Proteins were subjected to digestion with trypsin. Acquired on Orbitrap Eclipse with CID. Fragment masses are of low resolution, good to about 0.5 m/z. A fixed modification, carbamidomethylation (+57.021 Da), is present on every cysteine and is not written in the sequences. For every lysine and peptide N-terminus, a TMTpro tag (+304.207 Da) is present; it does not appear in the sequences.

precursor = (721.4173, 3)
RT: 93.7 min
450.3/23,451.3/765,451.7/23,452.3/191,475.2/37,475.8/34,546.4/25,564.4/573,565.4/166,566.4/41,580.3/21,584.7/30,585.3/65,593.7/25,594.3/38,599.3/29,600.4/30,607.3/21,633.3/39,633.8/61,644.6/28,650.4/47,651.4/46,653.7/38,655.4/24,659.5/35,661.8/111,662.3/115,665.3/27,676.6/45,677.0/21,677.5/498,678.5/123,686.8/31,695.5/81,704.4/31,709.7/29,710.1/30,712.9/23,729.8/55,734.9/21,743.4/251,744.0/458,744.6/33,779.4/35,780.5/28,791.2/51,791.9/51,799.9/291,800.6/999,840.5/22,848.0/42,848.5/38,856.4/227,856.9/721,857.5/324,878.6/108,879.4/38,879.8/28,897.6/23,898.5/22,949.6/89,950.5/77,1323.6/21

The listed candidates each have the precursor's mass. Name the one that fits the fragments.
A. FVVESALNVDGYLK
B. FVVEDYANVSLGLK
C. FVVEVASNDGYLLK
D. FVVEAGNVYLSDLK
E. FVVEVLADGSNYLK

C. The matched b and y ions number 7 for A, 7 for B, 12 for C, 7 for D and 7 for E.

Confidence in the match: very high, 99%
Fragment assignments: 451.3: y1; 564.4: y2; 677.5: y3; 840.5: y4; 897.6: y5; 650.4: b3; 779.4: b4; 878.6: b5; 949.6: b6; 662.3: b10^2+; 743.4: b11^2+; 799.9: b12^2+; 856.9: b13^2+; 659.5: y3-H2O; 565.4: y2 13C; 678.5: y3 13C; 879.4: b5 13C